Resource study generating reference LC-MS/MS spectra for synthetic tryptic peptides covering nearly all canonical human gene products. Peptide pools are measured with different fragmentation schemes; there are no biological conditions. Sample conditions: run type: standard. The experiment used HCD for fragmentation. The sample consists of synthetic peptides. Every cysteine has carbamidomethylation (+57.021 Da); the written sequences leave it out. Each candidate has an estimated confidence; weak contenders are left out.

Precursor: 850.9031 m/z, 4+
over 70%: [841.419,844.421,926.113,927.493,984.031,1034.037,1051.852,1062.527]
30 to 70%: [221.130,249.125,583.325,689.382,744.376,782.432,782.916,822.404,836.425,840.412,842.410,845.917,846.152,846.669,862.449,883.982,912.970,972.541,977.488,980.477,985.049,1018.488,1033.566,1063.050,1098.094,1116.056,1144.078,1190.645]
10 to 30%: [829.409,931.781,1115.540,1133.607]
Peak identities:
782.432: y13++
862.449: y14++ +C
912.970: y15++ +T
977.488: y16++ +E
1034.037: y17++ +L
1062.527: y18++ +G
1144.078: y19++ +Y
840.412: y21+++ +TM
926.113: y24+++ +GEA
980.477: y25+++ +Y
1018.488: y26+++ +N
249.125: b2 +TF
221.130: a2
846.669: precursor-NH3++++
Best hit: TFVNYGEATMYGLETCPNTWLRAHAVWGR
Est. probability: 90%
Mods: only the fixed ones; Molecular formula: C153H222N42O43S2; Calculated monoisotopic mass: 3399.5917 Da; Mass error: -2.5 ppm; Backbone bonds with an ion: 12 of 28; Precursor neutral mass: 3399.583 Da; Residues whose order the peaks leave open: T1-F2, G6-A8, T9-M10, P17-R29